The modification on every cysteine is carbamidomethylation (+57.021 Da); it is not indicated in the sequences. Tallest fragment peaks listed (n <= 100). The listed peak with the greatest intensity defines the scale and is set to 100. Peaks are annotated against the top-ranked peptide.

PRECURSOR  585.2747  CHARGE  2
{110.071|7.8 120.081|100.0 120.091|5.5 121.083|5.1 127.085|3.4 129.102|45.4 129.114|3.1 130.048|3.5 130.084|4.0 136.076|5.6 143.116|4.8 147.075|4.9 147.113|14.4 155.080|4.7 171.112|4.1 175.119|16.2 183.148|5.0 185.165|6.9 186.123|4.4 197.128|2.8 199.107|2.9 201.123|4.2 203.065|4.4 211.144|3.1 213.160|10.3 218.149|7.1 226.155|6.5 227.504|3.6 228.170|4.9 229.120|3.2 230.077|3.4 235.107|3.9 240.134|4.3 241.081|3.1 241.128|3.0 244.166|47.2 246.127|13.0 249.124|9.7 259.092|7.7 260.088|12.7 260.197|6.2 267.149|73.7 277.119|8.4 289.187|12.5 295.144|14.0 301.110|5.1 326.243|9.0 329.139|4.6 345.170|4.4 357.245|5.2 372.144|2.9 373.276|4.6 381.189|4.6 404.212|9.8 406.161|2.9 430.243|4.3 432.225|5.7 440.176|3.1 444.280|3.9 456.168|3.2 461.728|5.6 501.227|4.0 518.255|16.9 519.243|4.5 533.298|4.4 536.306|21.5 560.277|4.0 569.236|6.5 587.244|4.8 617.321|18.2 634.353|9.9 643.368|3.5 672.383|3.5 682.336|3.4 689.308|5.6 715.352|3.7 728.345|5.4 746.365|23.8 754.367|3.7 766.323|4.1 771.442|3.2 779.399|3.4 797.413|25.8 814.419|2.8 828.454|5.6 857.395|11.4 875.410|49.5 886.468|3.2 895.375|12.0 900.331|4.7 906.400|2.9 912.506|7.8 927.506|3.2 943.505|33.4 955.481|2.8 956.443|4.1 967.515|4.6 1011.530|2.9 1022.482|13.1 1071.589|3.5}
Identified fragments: Imm-F (120.081), Imm-F+i (121.083), y1-H2O (129.102), y1-NH3 (130.084), y1 (147.113), y2-NH3 (201.123), y2 (218.149), a2 (267.149), y3 (289.187), b2 (295.144), y4 (404.212), internal-FEE (406.161), y5-NH3 (501.227), y5 (518.255), y6 (617.321), y7-H2O (728.345), y7 (746.365), y8-H2O (857.395), y8 (875.410), y9 (1022.482)
Plausible peptides:
1. FFEEVNDAAK, probability 0.99
Mods: none | Calculated monoisotopic mass: 1168.5401 Da | Error: -4.4 ppm

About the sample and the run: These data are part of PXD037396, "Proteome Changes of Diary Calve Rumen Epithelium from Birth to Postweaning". Sampled organism(s): Bos taurus. Recorded for this sample: strain: Holstein; material: rumen epithelium. The proteins had been digested by trypsin. Fragmentation was carried out by HCD, with Q Exactive HF as the instrument.